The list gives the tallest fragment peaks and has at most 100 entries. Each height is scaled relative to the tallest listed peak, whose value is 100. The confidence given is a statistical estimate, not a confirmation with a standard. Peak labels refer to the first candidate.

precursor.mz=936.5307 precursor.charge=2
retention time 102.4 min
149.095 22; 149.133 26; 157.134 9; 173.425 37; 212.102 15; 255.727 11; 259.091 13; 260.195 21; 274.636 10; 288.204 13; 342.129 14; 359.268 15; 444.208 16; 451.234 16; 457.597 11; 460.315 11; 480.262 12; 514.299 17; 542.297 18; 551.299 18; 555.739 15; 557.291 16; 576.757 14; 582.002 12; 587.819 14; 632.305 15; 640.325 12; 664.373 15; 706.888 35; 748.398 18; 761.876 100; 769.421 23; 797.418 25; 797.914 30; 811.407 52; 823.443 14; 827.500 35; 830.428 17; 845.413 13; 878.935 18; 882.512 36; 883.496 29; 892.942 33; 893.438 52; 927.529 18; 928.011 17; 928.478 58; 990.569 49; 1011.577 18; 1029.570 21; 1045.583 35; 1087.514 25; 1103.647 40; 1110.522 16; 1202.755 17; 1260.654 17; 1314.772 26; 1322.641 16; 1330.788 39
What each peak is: y2+ +IK 260.195 | y3+ +V 359.268 | y4+ +T 460.315 | y8+ 827.500 | y9+ +Y 990.569 | y10+ +I 1103.647 | y12+ +QV 1330.788 | b5+ 542.297 | b7+ +QV 769.421 | b8+ +I 882.512 | b9+ +Y 1045.583 | b13++ 706.888 | b14-H2O++ 748.398 | a5+ 514.299 | precursor-H2O++ 927.529 | precursor-NH3++ 928.011
Assignment: K(cm)GQGIQVIYGPNVTVIK
Estimated confidence: 0.35
Neutral mass: 1871.047 Da

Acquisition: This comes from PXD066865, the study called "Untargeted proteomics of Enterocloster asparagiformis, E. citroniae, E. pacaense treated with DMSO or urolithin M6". Sample details: material: cell lysate; treatment: vehicle (DMSO); time: 4 h. Proteins were proteolysed with trypsin. Instrument | Orbitrap Fusion.